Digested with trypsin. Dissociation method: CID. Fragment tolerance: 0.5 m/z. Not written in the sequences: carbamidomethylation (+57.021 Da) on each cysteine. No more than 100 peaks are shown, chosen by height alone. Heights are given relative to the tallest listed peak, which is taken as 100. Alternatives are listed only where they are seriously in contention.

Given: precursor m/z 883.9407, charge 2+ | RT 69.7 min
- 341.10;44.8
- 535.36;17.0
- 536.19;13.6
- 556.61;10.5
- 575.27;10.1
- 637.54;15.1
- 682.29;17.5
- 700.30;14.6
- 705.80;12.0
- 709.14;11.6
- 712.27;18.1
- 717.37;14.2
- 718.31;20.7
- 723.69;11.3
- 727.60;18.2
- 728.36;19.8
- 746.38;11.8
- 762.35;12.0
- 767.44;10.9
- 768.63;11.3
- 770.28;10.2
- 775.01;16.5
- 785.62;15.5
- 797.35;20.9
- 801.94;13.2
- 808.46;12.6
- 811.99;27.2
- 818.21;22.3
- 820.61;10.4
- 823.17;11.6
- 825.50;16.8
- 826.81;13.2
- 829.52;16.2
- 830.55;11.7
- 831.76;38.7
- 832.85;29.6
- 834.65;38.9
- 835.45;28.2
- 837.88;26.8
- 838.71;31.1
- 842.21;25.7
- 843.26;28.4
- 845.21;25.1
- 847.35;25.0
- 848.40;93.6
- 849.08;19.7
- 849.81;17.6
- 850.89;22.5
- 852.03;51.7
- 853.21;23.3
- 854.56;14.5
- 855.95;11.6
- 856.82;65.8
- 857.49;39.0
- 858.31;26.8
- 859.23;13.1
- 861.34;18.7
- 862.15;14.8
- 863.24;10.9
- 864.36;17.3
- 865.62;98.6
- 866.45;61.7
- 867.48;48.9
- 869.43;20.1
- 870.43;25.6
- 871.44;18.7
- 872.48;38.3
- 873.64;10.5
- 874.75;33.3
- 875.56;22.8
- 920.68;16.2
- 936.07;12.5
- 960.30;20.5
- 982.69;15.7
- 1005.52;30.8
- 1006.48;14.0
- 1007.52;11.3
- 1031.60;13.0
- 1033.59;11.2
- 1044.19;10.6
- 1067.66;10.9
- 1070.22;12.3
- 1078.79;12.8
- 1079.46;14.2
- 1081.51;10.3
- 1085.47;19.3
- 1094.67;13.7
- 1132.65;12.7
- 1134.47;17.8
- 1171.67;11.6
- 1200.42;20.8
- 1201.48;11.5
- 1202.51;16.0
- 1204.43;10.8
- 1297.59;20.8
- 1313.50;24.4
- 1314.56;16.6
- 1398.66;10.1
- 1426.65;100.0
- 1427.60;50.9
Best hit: (pyro)-QTGSIYEHWDILPPK [0.90]
Modifications: cyclisation to pyroglutamate on the N-terminus | Chemical formula: C83H119N19O24 | Theoretical neutral mass: 1765.8675 Da | Mass error: -0.4 ppm | Share of listed intensity explained: 19% | Bonds covered: 7 of 14 | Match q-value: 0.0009 | Precursor neutral mass: 1765.867 Da | Stretches of unproven order: Q1-I5, H8-W9, P13-K15
Fragment matches: [(341.10, "y3"), (682.29, "y6"), (762.35, "b7"), (874.75, "precursor-H2O++"), (1005.52, "y8"), (1006.48, "y8 iso1"), (1085.47, "b9"), (1134.47, "y9"), (1200.42, "b10"), (1201.48, "b10 iso1"), (1297.59, "y10"), (1313.50, "b11"), (1314.56, "b11 iso1"), (1426.65, "b12"), (1427.60, "b12 iso1")]